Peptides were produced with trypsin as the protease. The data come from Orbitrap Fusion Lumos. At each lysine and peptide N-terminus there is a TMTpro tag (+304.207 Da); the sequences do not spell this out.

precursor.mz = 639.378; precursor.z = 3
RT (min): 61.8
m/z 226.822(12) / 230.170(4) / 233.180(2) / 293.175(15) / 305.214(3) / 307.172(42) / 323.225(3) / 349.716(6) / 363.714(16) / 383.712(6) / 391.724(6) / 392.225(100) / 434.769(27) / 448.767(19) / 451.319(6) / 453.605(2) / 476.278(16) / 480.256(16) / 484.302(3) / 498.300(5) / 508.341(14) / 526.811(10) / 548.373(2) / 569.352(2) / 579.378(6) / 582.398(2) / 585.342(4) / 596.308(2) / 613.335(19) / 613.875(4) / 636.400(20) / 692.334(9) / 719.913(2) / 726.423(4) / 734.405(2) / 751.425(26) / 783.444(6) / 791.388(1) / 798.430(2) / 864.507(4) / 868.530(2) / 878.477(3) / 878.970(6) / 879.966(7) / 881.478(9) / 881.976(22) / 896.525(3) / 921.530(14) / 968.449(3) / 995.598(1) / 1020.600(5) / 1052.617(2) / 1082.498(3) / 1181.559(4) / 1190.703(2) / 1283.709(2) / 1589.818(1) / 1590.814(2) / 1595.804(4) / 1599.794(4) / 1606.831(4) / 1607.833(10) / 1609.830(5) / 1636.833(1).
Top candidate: GNHLGIVGLN[Deamidated]GAGK (very strong, 99%)
Modifications: deamidation on N10; Formula: C72[13C]14H144N20[15N]4O24; Calculated mass: 1915.1136 Da; Cleavages seen: 12 of 13; Protein match: ABC transporter, ATP-binding protein (Bd3566, Q6MHH8); Position in protein: 321-334; Species: Bdellovibrio bacteriovorus; Observed mass: 1915.112 Da; Order taken from the database: G1-N2
Peak annotations:
- b5^2, 392.225
- b3^2, 307.172
- y5, 751.425
- y4, 636.400
- b3, 613.335
- b6^2, 448.767
- b2, 476.278
- b4^2, 363.714
- y2, 508.341
- y7, 921.530
- b8^2, 526.811
- y1, 451.319
- y3, 579.378
- b5, 783.444
- b5-17^2, 383.712
- y8, 1020.600
- b7^2, 498.300
- a3, 585.342
- y6, 864.507
- b4, 726.423
- intact tag, 305.214
- b6, 896.525
- a6, 868.530
- y5-17, 734.405
- b8, 1052.617
- y10, 1190.703
- b3-17, 596.308
- b7, 995.598